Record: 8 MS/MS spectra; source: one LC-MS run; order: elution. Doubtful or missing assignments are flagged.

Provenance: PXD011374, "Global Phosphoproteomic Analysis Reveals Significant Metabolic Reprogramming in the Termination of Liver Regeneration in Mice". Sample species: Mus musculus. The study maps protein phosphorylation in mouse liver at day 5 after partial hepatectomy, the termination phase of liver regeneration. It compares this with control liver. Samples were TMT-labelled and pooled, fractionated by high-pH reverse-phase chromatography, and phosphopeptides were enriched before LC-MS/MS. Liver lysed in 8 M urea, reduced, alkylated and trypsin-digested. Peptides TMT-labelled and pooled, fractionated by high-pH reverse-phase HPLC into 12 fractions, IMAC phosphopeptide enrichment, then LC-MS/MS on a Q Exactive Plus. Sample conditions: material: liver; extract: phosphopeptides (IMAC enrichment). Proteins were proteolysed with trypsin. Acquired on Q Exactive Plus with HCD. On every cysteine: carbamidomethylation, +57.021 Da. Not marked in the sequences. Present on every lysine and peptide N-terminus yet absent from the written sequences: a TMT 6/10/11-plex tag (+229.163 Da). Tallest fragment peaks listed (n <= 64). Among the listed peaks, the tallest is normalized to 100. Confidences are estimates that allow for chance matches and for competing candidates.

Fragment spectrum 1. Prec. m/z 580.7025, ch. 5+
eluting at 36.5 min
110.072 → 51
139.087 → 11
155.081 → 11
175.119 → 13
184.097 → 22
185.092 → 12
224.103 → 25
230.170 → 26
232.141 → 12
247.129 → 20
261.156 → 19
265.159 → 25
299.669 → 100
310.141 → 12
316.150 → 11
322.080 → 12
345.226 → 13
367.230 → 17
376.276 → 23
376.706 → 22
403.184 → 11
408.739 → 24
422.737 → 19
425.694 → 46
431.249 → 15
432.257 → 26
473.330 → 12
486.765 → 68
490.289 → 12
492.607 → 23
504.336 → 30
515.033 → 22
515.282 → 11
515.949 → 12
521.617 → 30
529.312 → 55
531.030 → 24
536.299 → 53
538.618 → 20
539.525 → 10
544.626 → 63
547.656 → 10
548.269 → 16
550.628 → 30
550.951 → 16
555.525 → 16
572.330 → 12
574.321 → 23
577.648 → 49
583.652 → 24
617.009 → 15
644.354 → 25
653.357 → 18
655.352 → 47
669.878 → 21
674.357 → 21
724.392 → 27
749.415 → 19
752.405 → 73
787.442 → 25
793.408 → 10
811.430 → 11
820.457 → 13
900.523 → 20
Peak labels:
| m/z | ion |
|---|---|
| 175.12 | y1 +R |
| 232.14 | y2 +G |
| 345.23 | y3 +L |
| 432.26 | y4 +S |
| 529.31 | y5 +P |
| 265.16 | y5++ |
| 425.69 | y8++ +PGS[Phospho] |
| 367.23 | b1 +H |
| 422.74 | b6++ |
| 486.77 | b7++ +Q |
| 536.30 | b8++ +V |
| 669.88 | b11++ +PGL |
| 492.61 | b12+++ +H |
| 521.62 | b13+++ +S |
| 550.63 | b14+++ +S |
| 583.65 | b15+++ +V |
| 299.67 | y6-H3PO4++ |
| 655.35 | y7-H3PO4 |
| 752.41 | y8-H3PO4 |
| 376.71 | y8-H3PO4++ |
| 155.08 | internal PG |
| 185.09 | internal PS |
| 322.08 | internal PGS[Phospho] |
| 110.07 | immonium H |
| 230.17 | intact tag |
Leading candidate: HPVGSHQVPGLHSSVVTTPGS[Phospho]PSLGR (prob. 99%)
Modifications: phosphorylation on S21
Bonds covered: 15 of 25
Protein: Tensin-1 (Tns1, E9Q0S6)

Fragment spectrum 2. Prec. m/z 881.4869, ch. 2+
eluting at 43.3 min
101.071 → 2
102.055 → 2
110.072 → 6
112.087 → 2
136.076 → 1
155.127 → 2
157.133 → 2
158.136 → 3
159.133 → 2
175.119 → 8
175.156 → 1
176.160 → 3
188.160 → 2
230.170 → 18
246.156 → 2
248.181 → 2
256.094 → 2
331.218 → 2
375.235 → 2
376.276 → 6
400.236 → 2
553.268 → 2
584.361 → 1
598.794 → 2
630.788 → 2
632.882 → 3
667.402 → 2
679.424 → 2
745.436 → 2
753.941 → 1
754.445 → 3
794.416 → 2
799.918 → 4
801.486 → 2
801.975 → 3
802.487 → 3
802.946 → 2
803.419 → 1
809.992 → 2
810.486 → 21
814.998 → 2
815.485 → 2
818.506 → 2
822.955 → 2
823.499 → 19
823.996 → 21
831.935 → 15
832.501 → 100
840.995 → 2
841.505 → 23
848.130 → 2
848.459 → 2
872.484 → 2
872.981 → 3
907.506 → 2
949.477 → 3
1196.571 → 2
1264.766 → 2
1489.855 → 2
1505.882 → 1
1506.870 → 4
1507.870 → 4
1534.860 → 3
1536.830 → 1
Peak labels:
| m/z | ion |
|---|---|
| 175.12 | y1 +R |
| 553.27 | y4 +SQY |
| 794.42 | y6 +LQ |
| 907.51 | y7 +L |
| 1264.77 | y8 +K |
| 632.88 | y8++ |
| 331.22 | b1 +T |
| 400.24 | b2-H3PO4 |
| 745.44 | b9-H3PO4++ |
| 832.50 | p-H3PO4++ |
| 872.48 | p-H2O++ |
| 872.98 | p-NH3++ |
| 101.07 | immonium Q |
| 112.09 | immonium R-NH3 |
| 136.08 | immonium Y |
| 230.17 | intact tag |
Leading candidate: TS[Phospho]KLLQSQYR (prob. 98%)
Modifications: phosphorylation on S2
Bonds covered: 6 of 9
Protein: Rho guanine nucleotide exchange factor 7 (Arhgef7, Q9ES28)

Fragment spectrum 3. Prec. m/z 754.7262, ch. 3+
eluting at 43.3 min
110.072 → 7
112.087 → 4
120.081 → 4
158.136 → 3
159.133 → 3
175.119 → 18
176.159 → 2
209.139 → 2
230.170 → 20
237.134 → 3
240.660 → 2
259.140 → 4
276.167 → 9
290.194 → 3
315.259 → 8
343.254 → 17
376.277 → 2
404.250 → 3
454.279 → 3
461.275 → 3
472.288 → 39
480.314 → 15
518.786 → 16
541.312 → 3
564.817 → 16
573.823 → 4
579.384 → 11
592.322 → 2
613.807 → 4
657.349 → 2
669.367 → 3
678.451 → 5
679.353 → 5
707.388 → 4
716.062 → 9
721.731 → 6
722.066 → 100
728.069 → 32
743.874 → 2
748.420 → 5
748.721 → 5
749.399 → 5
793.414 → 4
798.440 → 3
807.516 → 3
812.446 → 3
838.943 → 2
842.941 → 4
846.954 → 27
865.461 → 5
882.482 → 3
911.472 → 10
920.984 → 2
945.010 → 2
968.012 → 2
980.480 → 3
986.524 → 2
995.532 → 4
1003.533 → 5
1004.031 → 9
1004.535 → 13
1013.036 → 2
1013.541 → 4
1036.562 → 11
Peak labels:
| m/z | ion |
|---|---|
| 175.12 | y1 +R |
| 276.17 | y2 +T |
| 472.29 | y4 +PV |
| 613.81 | y10++ |
| 343.25 | b1 +L |
| 480.31 | b2 +H |
| 240.66 | b2++ |
| 579.38 | b3 +V |
| 290.19 | b3++ |
| 678.45 | b4 +V |
| 404.25 | b5++ +E |
| 461.28 | b6++ +N |
| 1036.56 | b7 +D |
| 518.79 | b7++ |
| 592.32 | b8++ +F |
| 748.42 | b11++ +VGR |
| 812.45 | b12++ +Q |
| 259.14 | y2-NH3 |
| 454.28 | y4-H2O |
| 541.31 | y5-H3PO4 |
| 669.37 | y6-H3PO4 |
| 882.48 | y8-H3PO4 |
| 564.82 | y10-H3PO4++ |
| 679.35 | y12-H3PO4++ |
| 743.87 | y13-H3PO4++ |
| 793.41 | y14-H3PO4++ |
| 842.94 | y15-H3PO4++ |
| 911.47 | y16-H3PO4++ |
| 846.95 | b13-H3PO4++ |
| 945.01 | b15-H3PO4++ |
| 995.53 | b16-H3PO4++ |
| 315.26 | a1 |
| 722.07 | p-H3PO4+++ |
| 748.72 | p-H2O+++ |
| 209.14 | internal HV-CO |
| 237.13 | internal HV |
| 110.07 | immonium H |
| 112.09 | immonium R-NH3 |
| 120.08 | immonium F |
| 230.17 | intact tag |
Leading candidate: LHVVENDFVGRQS[Phospho]PVTR (prob. 99%)
Modifications: phosphorylation on S13
Bonds covered: 13 of 16
Protein: Plakophilin-2 (Pkp2, Q9CQ73)

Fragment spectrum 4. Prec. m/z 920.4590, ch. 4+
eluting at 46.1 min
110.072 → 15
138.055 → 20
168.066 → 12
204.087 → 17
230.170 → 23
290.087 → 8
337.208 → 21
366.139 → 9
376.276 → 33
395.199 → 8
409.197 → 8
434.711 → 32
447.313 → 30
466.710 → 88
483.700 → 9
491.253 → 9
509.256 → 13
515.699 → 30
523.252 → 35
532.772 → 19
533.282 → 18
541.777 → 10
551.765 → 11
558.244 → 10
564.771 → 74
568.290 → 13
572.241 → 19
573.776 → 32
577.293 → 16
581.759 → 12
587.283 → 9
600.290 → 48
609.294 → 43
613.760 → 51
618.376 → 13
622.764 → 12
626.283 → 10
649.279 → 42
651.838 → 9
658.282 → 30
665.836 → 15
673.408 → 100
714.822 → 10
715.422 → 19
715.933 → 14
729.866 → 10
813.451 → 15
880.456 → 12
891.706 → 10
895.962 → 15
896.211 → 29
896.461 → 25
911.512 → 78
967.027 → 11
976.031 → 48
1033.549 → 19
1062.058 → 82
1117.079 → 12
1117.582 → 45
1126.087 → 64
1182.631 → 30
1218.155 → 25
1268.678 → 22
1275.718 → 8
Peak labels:
| m/z | ion |
|---|---|
| 376.28 | y1 +K |
| 447.31 | y2 +A |
| 673.41 | y4 +PE |
| 337.21 | y4++ |
| 1275.72 | y9 |
| 813.45 | y12++ +GHR |
| 911.51 | y14++ +PV |
| 976.03 | y15++ +E |
| 1033.55 | y16++ +D |
| 1062.06 | y17++ +G |
| 1126.09 | y18++ +Q |
| 1182.63 | y19++ +I |
| 1218.16 | y20++ +A |
| 1268.68 | y21++ +T |
| 515.70 | b6++ |
| 572.24 | b7++ +L |
| 622.76 | b8++ +T |
| 658.28 | b9++ +A |
| 714.82 | b10++ +I |
| 967.03 | y15-H2O++ |
| 1117.08 | y18-H2O++ |
| 1117.58 | y18-NH3++ |
| 409.20 | b5-H3PO4++ |
| 466.71 | b6-H3PO4++ |
| 523.25 | b7-H3PO4++ |
| 573.78 | b8-H3PO4++ |
| 613.76 | b8-H2O++ |
| 609.29 | b9-H3PO4++ |
| 649.28 | b9-H2O++ |
| 665.84 | b10-H3PO4++ |
| 729.87 | b11-H3PO4++ |
| 895.96 | p-H3PO4++++ |
| 110.07 | immonium H |
| 230.17 | intact tag |
| 896.21 | p-H3PO4++++ M+1 |
| 896.46 | p-H3PO4++++ M+2 |
Leading candidate: S[Phospho]FSM[Oxidation]HDLTAIQGDEPVGHRPYQTLPEAK (prob. 60%) / SFS[Phospho]M[Oxidation]HDLTAIQGDEPVGHRPYQTLPEAK (prob. 40%)
Protein: Receptor expression-enhancing protein 3 (Reep3, Q99KK1)

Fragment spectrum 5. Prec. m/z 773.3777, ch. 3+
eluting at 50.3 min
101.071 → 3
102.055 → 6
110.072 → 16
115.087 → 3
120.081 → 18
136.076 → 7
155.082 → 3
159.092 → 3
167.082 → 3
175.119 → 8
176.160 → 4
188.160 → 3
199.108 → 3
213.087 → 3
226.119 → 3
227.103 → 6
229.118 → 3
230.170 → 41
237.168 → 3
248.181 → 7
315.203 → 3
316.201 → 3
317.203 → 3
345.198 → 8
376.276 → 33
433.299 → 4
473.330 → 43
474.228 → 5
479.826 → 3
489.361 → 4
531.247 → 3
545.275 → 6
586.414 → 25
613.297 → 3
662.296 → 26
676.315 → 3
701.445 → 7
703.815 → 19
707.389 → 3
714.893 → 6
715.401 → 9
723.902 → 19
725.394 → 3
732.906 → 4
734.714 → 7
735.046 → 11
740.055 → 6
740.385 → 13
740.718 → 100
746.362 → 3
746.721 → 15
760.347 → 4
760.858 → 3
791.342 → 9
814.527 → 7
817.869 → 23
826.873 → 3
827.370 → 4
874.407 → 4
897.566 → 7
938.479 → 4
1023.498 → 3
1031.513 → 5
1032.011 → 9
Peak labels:
| m/z | ion |
|---|---|
| 376.28 | y1 +K |
| 473.33 | y2 +P |
| 237.17 | y2++ |
| 586.41 | y3 +L |
| 701.45 | y4 +D |
| 814.53 | y5 +L |
| 345.20 | b1 +D |
| 545.28 | b3 +AE |
| 676.32 | b4 +M |
| 791.34 | b5 +D |
| 474.23 | b6++ +R |
| 531.25 | b7++ +N |
| 662.30 | b9++ +FD |
| 897.57 | y6-H3PO4 |
| 715.40 | y10-H3PO4++ |
| 938.48 | y14-H3PO4++ |
| 703.82 | b10-H3PO4++ |
| 760.35 | b11-H3PO4++ |
| 817.87 | b12-H3PO4++ |
| 874.41 | b13-H3PO4++ |
| 317.20 | a1 |
| 740.72 | p-H3PO4+++ |
| 229.12 | internal LD |
| 102.06 | immonium E |
| 120.08 | immonium F |
| 230.17 | intact tag |
Leading candidate: DAEMDRNFDT[Phospho]LDLPK (prob. 99%)
Modifications: phosphorylation on T10
Bonds covered: 12 of 14
Protein: Splicing regulator ARVCF (Arvcf, P98203)

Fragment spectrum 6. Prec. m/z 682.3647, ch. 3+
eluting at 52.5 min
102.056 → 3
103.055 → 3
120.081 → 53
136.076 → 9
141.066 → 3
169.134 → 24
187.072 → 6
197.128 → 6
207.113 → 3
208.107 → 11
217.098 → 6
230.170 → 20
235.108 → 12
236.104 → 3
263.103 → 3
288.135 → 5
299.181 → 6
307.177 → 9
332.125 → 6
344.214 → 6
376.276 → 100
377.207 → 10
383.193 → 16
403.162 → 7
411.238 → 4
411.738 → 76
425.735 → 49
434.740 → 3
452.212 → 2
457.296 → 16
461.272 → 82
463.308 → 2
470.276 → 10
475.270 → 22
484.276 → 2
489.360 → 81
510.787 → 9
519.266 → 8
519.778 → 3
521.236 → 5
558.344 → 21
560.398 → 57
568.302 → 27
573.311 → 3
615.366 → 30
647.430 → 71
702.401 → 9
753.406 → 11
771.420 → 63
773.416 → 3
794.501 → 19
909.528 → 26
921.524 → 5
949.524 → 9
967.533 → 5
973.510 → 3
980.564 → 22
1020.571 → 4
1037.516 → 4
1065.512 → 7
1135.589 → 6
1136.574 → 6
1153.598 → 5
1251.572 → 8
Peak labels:
| m/z | ion |
|---|---|
| 376.28 | y1 +K |
| 489.36 | y2 +I |
| 560.40 | y3 +A |
| 647.43 | y4 +S |
| 794.50 | y5 +F |
| 909.53 | y6 +D |
| 980.56 | y7 +A |
| 344.21 | b1 +N |
| 457.30 | b2 +I |
| 558.34 | b3 +T |
| 615.37 | b4 +G |
| 702.40 | b5 +S |
| 1065.51 | b8 +S[Phospho]PV |
| 1136.57 | b9 +A |
| 1251.57 | b10 +D |
| 771.42 | b6-H3PO4 |
| 967.53 | b8-H3PO4 |
| 1153.60 | b10-H3PO4 |
| 169.13 | internal PV-CO |
| 187.07 | internal AD |
| 197.13 | internal PV |
| 207.11 | internal FS-CO |
| 217.10 | internal FS-H2O |
| 235.11 | internal FS |
| 263.10 | internal DF |
| 383.19 | internal PVAD |
| 120.08 | immonium F |
| 230.17 | intact tag |
Leading candidate: NITGSS[Phospho]PVADFSAIK (prob. 98%)
Modifications: phosphorylation on S6
Bonds covered: 12 of 14
Protein: Epidermal growth factor receptor substrate 15 (Eps15, P42567)

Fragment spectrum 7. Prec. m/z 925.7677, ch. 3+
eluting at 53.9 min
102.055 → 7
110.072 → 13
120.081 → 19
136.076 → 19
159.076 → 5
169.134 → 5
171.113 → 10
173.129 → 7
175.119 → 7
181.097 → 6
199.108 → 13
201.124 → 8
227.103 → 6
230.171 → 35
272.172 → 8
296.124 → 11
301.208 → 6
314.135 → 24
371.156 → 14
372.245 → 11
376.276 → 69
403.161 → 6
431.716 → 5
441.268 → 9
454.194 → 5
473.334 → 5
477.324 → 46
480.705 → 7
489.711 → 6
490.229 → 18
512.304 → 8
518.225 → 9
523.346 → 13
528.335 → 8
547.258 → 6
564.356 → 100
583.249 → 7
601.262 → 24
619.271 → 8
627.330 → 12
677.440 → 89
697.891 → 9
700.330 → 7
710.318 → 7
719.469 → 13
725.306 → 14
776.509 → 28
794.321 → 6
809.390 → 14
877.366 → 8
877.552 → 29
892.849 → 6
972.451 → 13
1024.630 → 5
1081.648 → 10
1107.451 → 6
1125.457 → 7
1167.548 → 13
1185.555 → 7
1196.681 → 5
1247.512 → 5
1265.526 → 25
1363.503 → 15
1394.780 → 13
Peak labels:
| m/z | ion |
|---|---|
| 376.28 | y1 +K |
| 477.32 | y2 +T |
| 564.36 | y3 +S |
| 677.44 | y4 +L |
| 776.51 | y5 +V |
| 877.55 | y6 +T |
| 1024.63 | y7 +F |
| 1081.65 | y8 +G |
| 1196.68 | y9 +D |
| 1394.78 | y11 +PT |
| 697.89 | y11++ |
| 301.21 | b1 +A |
| 372.25 | b2 +A |
| 725.31 | b5 +S[Phospho]AD |
| 441.27 | b3-H3PO4 |
| 512.30 | b4-H3PO4 |
| 627.33 | b5-H3PO4 |
| 1363.50 | b11-H2O |
| 159.08 | internal GT |
| 171.11 | internal TP-CO |
| 173.13 | internal TV-CO |
| 181.10 | internal TP-H2O |
| 199.11 | internal TP |
| 201.12 | internal TV |
| 296.12 | internal PTD-H2O |
| 314.14 | internal PTD |
| 371.16 | internal PTDG |
| 518.23 | internal PTDGF |
| 619.27 | internal PTDGFT |
| 102.06 | immonium E |
| 120.08 | immonium F |
| 230.17 | intact tag |
Leading candidate: AAS[Phospho]ADS[Phospho]TTEGTPTDGFTVLSTK (prob. 75%) / AAS[Phospho]ADST[Phospho]TEGTPTDGFTVLSTK (prob. 10%) / AAS[Phospho]ADSTT[Phospho]EGTPTDGFTVLSTK (prob. 10%)
Protein: Core histone macro-H2A.1 (Macroh2a1, Q9QZQ8)

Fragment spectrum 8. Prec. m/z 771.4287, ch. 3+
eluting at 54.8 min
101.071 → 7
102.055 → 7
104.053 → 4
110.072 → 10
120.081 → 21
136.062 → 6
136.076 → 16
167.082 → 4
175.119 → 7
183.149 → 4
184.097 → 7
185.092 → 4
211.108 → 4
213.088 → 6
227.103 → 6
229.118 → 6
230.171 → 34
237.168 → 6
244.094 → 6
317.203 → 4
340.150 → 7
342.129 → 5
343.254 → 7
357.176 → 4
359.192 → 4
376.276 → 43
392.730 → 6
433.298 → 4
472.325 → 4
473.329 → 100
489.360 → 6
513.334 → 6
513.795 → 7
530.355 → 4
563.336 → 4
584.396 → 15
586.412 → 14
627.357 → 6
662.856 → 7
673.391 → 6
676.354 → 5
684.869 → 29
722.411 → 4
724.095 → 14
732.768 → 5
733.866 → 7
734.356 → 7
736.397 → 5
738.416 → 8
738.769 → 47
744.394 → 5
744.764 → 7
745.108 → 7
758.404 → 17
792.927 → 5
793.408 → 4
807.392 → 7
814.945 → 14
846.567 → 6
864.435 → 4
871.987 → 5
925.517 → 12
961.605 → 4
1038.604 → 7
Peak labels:
| m/z | ion |
|---|---|
| 376.28 | y1 +K |
| 473.33 | y2 +P |
| 237.17 | y2++ |
| 586.41 | y3 +I |
| 846.57 | y5 +FL |
| 343.25 | b1 +I |
| 733.87 | b10++ |
| 807.39 | b11++ +F |
| 392.73 | b5-H3PO4++ |
| 513.80 | b7-H3PO4++ |
| 627.36 | b9-H3PO4++ |
| 684.87 | b10-H3PO4++ |
| 758.40 | b11-H3PO4++ |
| 814.95 | b12-H3PO4++ |
| 738.77 | p-H3PO4+++ |
| 229.12 | internal DI |
| 244.09 | internal QD |
| 357.18 | internal EVQ |
| 101.07 | immonium Q |
| 102.06 | immonium E |
| 120.08 | immonium F |
| 230.17 | intact tag |
Leading candidate: ITS[Phospho]RDIEVQDFLIPK (prob. 70%) / IT[Phospho]SRDIEVQDFLIPK (prob. 30%)